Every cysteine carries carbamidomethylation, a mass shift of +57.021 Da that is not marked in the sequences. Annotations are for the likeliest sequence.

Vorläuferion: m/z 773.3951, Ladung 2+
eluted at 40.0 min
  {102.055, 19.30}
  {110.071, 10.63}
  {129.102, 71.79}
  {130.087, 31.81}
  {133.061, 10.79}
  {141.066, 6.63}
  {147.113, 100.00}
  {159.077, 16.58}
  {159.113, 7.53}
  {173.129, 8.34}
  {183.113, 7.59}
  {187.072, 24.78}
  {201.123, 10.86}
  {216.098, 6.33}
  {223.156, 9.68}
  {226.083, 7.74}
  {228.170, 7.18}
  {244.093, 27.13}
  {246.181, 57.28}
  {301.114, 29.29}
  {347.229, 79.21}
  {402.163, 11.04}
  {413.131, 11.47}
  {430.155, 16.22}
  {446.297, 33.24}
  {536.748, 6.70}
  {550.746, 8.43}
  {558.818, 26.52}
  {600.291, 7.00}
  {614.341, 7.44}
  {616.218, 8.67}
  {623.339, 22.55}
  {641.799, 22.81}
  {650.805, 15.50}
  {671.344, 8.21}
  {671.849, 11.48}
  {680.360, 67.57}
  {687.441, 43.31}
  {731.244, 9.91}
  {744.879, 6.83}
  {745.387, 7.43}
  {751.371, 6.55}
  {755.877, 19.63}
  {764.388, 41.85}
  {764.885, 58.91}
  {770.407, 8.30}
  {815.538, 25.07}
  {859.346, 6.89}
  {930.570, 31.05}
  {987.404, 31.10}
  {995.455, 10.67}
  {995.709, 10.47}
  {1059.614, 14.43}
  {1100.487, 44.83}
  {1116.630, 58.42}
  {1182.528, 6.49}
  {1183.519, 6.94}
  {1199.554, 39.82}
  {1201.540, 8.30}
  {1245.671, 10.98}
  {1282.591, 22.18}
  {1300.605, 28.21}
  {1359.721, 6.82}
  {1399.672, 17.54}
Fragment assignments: y1 147.113, y3 347.229, y1-H2O 129.102, y13^2 680.360, p-NH3^2 764.885, y11 1116.630, y2 246.181, b11 1100.487, y7 687.441, p-H2O^2 764.388, b12 1199.554, y4 446.297, y1-NH3 130.087, b10 987.404, y9 930.570, b3 301.114, b13 1300.605, int EN 244.093, y11^2 558.818, y8 815.538, b2 187.072, b13-H2O^2 641.799, y12^2 623.339, b13-H2O 1282.591, imm E 102.055, b14 1399.672, a2 159.077, b4 430.155, b13^2 650.805, y10 1059.614, y13-NH3^2 671.849, b4-NH3 413.131, a4 402.163, y12 1245.671, int VT 201.123, b7 731.244, b6 616.218, b11^2 550.746, int VT-CO 173.129, int EN-H2O 226.083, int VT-H2O 183.113, y14^2 isotope 745.387, y2-H2O 228.170, b8 859.346, y14^2 744.879, y13 1359.721, b12-NH3 1182.528, int EN-CO 216.098
Peptide: GENEGEDKGAIVTVK
P(correct): 99%
Elemental formula: C64H108N18O26 | Calculated mass: 1544.7682 Da | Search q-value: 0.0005 | Measured neutral mass: 1544.776 Da | Specificity: one end was not made by the enzyme | Order not shown by the fragments: G9-A10

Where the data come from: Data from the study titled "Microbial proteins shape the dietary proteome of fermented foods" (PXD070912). Protein cleavage by trypsin. Mass spectrometer Orbitrap Exploris 480, fragmentation HCD.